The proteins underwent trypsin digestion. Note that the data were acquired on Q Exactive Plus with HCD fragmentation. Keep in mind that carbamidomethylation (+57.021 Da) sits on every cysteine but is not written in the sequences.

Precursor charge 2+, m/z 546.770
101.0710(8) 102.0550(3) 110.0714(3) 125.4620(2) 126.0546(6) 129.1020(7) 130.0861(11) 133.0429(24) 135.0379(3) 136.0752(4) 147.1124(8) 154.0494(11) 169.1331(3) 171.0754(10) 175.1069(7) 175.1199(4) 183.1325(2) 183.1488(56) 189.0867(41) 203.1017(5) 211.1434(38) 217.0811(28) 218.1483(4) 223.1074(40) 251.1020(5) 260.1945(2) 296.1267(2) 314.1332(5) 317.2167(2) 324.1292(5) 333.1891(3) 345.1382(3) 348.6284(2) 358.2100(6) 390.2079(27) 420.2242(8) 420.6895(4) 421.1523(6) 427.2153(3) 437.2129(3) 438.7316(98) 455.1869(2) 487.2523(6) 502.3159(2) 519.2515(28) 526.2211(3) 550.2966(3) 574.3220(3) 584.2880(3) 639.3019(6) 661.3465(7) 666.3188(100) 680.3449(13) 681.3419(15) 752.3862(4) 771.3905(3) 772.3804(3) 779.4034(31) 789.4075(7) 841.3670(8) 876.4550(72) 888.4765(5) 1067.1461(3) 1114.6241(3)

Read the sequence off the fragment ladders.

From precursor m/z 546.770 and charge 2+, the neutral mass comes to 1091.525 Da.

y series, C-terminal end first, starting from the mass of water plus a proton (19.018):
y1 175.1199: +156.1021 = R
y3 333.1891: +158.0692 = perhaps A + S, or G + T (order unknown)
y4 390.2079: +57.0188 = G
y5 519.2515: +129.0436 = E
y6 666.3188: +147.0673 = F
y7 779.4034: +113.0846 = L/I
y8 876.4550: +97.0516 = P
Final y -> MH+: 216.08 = perhaps D + T, or E + S (order unknown)

b ions, from the N-terminus, starting at a proton (1.007):
b2 217.0811: +216.0738 = perhaps D + T, or E + S (order unknown)
b3 314.1332: +97.0521 = P
b4 427.2153: +113.0821 = L/I

Together the steps give <216.0738>PLFEG<158.0692>R, with each open stretch written as its mass. Each L may be isoleucine.

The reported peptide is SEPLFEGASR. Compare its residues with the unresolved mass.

SE weighs 216.075, for the gap of 216.0738.
AS weighs 158.069, for the gap of 158.0692.
Its calculated mass is 1091.525 Da, and the precursor gives 1091.525.

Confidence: 0.99
What each peak is:
175.1199	y1
333.1891	y3
390.2079	y4
519.2515	y5
666.3188	y6
779.4034	y7
876.4550	y8
438.7316	y8 2+
217.0811	b2
314.1332	b3
427.2153	b4
296.1267	b3-H2O
189.0867	a2
183.1488	int. PL-CO
211.1434	int. PL
345.1382	int. EGAS
358.2100	int. PLF
487.2523	int. EPLF
102.0550	immonium E
Probable co-eluting peptide: TTEGHLLVQSEQVAK (3+), giving y1 147.1124, b2 203.1017, y2 218.1483, y3 317.2167, b5 526.2211, y5 574.3220, y6 661.3465, b7 752.3862, y7 789.4075, y8 888.4765